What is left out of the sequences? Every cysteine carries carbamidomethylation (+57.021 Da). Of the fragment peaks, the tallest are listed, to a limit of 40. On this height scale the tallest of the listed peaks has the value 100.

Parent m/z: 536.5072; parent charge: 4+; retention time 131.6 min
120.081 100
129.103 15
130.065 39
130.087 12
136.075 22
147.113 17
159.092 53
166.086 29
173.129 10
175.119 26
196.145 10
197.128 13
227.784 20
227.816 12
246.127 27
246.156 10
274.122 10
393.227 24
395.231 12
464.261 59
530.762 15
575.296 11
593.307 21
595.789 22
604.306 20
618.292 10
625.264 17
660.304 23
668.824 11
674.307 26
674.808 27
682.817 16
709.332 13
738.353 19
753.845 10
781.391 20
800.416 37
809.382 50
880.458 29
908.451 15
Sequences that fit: {"QIVWNGPVGVFEWEAFAR and a calcium ion in place of two protons (+37.947 Da), position not fixed by the fragments": "40%"}
Neutral mass: 2142.000 Da
Explained peaks:
- immonium F, 120.081
- immonium W, 159.092
- y1, 175.119
- y2, 246.156
- y3, 393.227
- y4, 464.261
- y5-H2O, 575.296
- y5, 593.307
- y10++, 625.264
- y11++, 674.808

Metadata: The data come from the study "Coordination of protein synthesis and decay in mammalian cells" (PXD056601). The origin of the sample is Mus musculus. Digested with trypsin. Instrument: Orbitrap Exploris 480; fragmentation: HCD.